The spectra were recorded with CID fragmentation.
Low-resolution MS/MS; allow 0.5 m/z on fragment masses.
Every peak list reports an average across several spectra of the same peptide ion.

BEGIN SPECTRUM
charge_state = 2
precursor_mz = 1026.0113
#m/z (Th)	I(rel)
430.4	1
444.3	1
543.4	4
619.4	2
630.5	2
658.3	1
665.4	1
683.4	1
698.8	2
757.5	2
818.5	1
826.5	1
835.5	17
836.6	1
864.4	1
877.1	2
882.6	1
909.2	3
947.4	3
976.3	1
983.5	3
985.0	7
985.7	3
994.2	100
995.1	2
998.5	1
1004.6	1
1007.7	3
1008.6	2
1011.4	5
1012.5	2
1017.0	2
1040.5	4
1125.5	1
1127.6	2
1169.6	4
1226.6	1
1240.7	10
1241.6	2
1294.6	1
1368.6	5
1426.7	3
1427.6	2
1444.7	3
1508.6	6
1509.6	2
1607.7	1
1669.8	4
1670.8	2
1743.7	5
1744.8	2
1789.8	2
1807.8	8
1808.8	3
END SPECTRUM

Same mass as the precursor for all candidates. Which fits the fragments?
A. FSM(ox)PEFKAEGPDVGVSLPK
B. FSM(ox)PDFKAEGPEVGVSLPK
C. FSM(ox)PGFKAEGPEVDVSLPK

C
Count of matched b and y ions: 9 for A, 8 for B and 19 for C.

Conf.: 99%
Peak labels: y5 = 543.4 | y6 = 658.3 | y16^2+ = 835.5 | b8-H2O = 864.4 | y17^2+ = 909.2 | y9 = 983.5 | b9 = 1011.4 | b9 isotope = 1012.5 | y10 = 1040.5 | y11 = 1169.6 | y12 = 1240.7 | y12 isotope = 1241.6 | y13 = 1368.6 | b14 = 1508.6 | b14 isotope = 1509.6 | b15 = 1607.7 | y16 = 1669.8 | y16 isotope = 1670.8 | b17-H2O = 1789.8 | b17 = 1807.8 | b17 isotope = 1808.8